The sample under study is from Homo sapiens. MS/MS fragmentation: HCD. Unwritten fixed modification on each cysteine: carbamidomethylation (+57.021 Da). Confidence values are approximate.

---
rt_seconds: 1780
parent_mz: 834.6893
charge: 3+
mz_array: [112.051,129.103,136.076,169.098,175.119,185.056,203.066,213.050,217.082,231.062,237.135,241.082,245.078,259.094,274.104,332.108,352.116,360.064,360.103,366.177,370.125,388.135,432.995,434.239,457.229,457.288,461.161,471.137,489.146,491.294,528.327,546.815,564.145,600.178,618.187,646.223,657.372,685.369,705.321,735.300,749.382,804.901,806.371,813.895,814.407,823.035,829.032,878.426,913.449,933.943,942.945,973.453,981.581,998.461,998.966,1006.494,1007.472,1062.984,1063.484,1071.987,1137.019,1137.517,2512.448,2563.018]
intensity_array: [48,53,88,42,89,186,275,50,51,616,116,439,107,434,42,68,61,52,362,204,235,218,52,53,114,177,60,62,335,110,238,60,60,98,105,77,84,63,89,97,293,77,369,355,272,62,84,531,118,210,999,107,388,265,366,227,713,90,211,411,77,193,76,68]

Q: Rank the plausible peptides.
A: DDEEEEEEEEEEPVKEAPGKR (90%)

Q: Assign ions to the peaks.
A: {"internal-AP": 169.10, "y1+": 175.12, "a2+": 203.07, "b2-H2O+": 213.05, "internal-DE-CO": 217.08, "b2+": 231.06, "internal-EE-H2O": 241.08, "internal-DE": 245.08, "internal-EE": 259.09, "a3+": 332.11, "b3+": 360.10, "internal-EEE-H2O": 370.13, "internal-EEE": 388.14, "y4+": 457.29, "b4-H2O+": 471.14, "b4+": 489.15, "y9++": 491.29, "y5+": 528.33, "y10-H2O++": 546.82, "b5-H2O+": 600.18, "b5+": 618.19, "y6+": 657.37, "y13++": 749.38, "y14-H2O++": 804.90, "y14++": 813.90, "prec-NH3+++": 829.03, "y15++": 878.43, "y16-H2O++": 933.94, "y16++": 942.95, "y9+": 981.58, "y17-H2O++": 998.46, "y17-NH3++": 998.97, "y17++": 1007.47, "y18-H2O++": 1062.98, "y18-NH3++": 1063.48, "y18++": 1071.99}

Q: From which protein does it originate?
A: Nucleolin (NCL, P19338), residues 260 to 280.

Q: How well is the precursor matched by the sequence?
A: Error -4.2 ppm vs. calculated m/z 834.6928.